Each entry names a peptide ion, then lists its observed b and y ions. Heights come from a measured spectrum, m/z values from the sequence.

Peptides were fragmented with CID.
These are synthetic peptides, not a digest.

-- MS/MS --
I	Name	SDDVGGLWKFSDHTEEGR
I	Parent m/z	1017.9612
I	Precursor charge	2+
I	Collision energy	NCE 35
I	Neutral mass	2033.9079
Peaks
361.183|7 (y3)
490.226|3 (y4)
531.205|3 (b6)
539.233|1 (y9^2)
553.269|1 (b10^2)
591.273|9 (y5)
603.281|2 (y10^2)
644.289|5 (b7)
654.299|3 (b12^2)
696.321|5 (y11^2)
722.828|1 (b13^2)
728.332|100 (y6)
752.863|2 (y12^2)
773.352|3 (b14^2)
781.373|7 (y13^2)
809.884|15 (y14^2)
830.368|12 (b8)
837.873|2 (b15^2)
843.359|14 (y7)
859.418|78 (y15^2)
902.395|3 (b16^2)
916.932|50 (y16^2)
930.391|36 (y8)
958.463|6 (b9)
974.445|18 (y17^2)
1077.460|62 (y9)
1105.531|17 (b10)
1192.563|4 (b11)
1205.555|35 (y10)
1307.590|58 (b12)
1391.634|36 (y11)
1444.649|7 (b13)
1504.718|2 (y12)
1545.697|3 (b14)
1561.739|3 (y13)
1618.761|6 (y14)
1674.740|5 (b15)
1803.782|7 (b16)
1860.803|2 (b17)

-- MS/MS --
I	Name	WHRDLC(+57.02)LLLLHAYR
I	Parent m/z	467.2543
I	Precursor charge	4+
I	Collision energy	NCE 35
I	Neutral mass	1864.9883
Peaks
175.119|3 (y1)
199.096|3 (b4^3)
273.643|38 (y4^2)
290.134|3 (b6^3)
295.848|2 (y7^3)
298.140|4 (b4^2)
324.146|9 (b2)
330.185|9 (y5^2)
333.543|3 (y8^3)
338.182|14 (y2)
354.682|6 (b5^2)
365.524|1 (b8^3)
386.727|12 (y6^2)
403.218|2 (b9^3)
409.219|63 (y3)
424.581|4 (y10^3)
434.698|19 (b6^2)
440.913|11 (b10^3)
443.269|11 (y7^2)
486.599|11 (b11^3)
491.240|7 (b7^2)
499.811|16 (y8^2)
510.278|2 (b12^3)
514.957|42 (y12^3)
546.278|33 (y4)
547.782|21 (b8^2)
560.644|100 (y13^3)
564.633|3 (b13^3)
579.826|16 (y9^2)
604.324|29 (b9^2)
636.368|7 (y10^2)
659.362|10 (y5)
660.866|12 (b10^2)
693.882|1 (y11^2)
708.358|1 (b5)
772.446|13 (y6)
885.531|1 (y7)

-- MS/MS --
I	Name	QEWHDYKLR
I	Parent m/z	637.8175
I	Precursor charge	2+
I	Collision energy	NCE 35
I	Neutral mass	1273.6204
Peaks
258.108|8 (b2)
288.203|10 (y2)
347.698|4 (y5^2)
416.298|29 (y3)
444.188|12 (b3)
494.220|2 (b7^2)
509.267|61 (y7^2)
550.762|6 (b8^2)
573.788|20 (y8^2)
579.361|100 (y4)
581.247|18 (b4)
694.388|45 (y5)
696.274|24 (b5)
831.447|41 (y6)
859.337|6 (b6)
987.432|4 (b7)
1017.526|43 (y7)
1100.516|6 (b8)

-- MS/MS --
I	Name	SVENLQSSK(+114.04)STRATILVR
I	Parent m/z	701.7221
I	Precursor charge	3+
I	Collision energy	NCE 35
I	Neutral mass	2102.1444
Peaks
274.187|1 (y2)
316.150|6 (b3)
387.271|3 (y3)
414.774|6 (y7^2)
430.193|9 (b4)
465.298|11 (y8^2)
500.355|6 (y4)
508.814|37 (y9^2)
543.277|25 (b5)
544.273|8 (b9^2)
587.789|9 (b10^2)
601.403|13 (y5)
629.883|18 (y10^2)
638.312|8 (b11^2)
671.336|11 (b6)
672.440|15 (y6)
673.399|60 (y11^2)
716.363|3 (b12^2)
716.915|75 (y12^2)
751.882|6 (b13^2)
758.368|5 (b7)
780.944|100 (y13^2)
802.405|5 (b14^2)
828.541|6 (y7)
837.487|25 (y14^2)
845.400|3 (b8)
858.947|4 (b15^2)
894.508|99 (y15^2)
915.489|7 (b16^2)
929.589|3 (y8)
959.029|60 (y16^2)
965.024|3 (b17^2)
1016.621|1 (y9)
1087.538|4 (b9)

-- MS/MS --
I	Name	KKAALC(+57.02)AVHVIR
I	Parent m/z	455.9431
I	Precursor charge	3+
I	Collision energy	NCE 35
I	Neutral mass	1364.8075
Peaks
129.102|3 (b2^2)
175.119|6 (y1)
256.681|2 (b5^2)
257.197|4 (b2)
262.669|15 (y4^2)
288.203|10 (y2)
312.203|4 (y5^2)
328.234|2 (b3)
336.697|2 (b6^2)
347.722|3 (y6^2)
372.215|5 (b7^2)
387.271|19 (y3)
399.271|5 (b4)
421.749|10 (b8^2)
427.737|12 (y7^2)
484.279|10 (y8^2)
490.279|12 (b9^2)
512.355|4 (b5)
519.797|11 (y9^2)
524.330|38 (y4)
539.813|7 (b10^2)
555.316|70 (y10^2)
596.355|5 (b11^2)
619.364|100 (y11^2)
623.399|10 (y5)
672.386|1 (b6)
694.436|10 (y6)
743.423|4 (b7)
842.492|5 (b8)
854.466|7 (y7)
967.551|2 (y8)

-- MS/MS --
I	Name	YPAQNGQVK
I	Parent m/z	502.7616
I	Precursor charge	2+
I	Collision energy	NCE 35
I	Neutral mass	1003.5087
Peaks
147.113|1 (y1)
246.181|2 (y2)
261.123|8 (b2)
332.160|4 (b3)
372.704|4 (y7^2)
421.230|100 (y8^2)
431.261|5 (y4)
460.219|4 (b4)
545.304|12 (y5)
574.262|1 (b5)
673.363|11 (y6)
744.400|32 (y7)
759.342|2 (b7)
841.453|10 (y8)
858.410|4 (b8)

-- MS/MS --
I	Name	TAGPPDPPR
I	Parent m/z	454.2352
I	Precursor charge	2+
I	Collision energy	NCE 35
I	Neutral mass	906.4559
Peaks
173.092|9 (b2)
175.119|23 (y1)
230.114|9 (b3)
242.629|2 (y4^2)
272.172|5 (y2)
291.156|2 (y5^2)
327.166|4 (b4)
339.682|49 (y6^2)
368.193|100 (y7^2)
369.224|39 (y3)
403.711|7 (y8^2)
424.219|65 (b5)
484.251|3 (y4)
539.246|14 (b6)
581.304|9 (y5)
636.299|2 (b7)
678.357|1 (y6)
735.378|16 (y7)

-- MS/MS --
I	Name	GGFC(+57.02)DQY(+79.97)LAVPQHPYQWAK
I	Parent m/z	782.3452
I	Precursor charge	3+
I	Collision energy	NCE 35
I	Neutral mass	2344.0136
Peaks
262.119|1 (b3)
396.706|1 (y6^2)
404.229|2 (y3)
422.149|3 (b4)
465.235|5 (y7^2)
529.264|2 (y8^2)
537.176|3 (b5)
577.791|100 (y9^2)
627.325|30 (y10^2)
662.844|8 (y11^2)
665.235|4 (b6)
695.351|54 (y5)
719.385|15 (y12^2)
792.404|14 (y6)
840.900|25 (y13^2)
904.930|10 (y14^2)
907.374|3 (b15^2)
908.264|4 (b7)
929.463|7 (y7)
962.443|46 (y15^2)
971.403|2 (b16^2)
1021.349|6 (b8)
1042.458|16 (y16^2)
1057.521|1 (y8)
1064.443|3 (b17^2)
1092.386|10 (b9)
1099.961|4 (b18^2)
1115.993|2 (y17^2)
1154.574|15 (y9)
1191.454|33 (b10)
1253.643|1 (y10)
1416.565|1 (b12)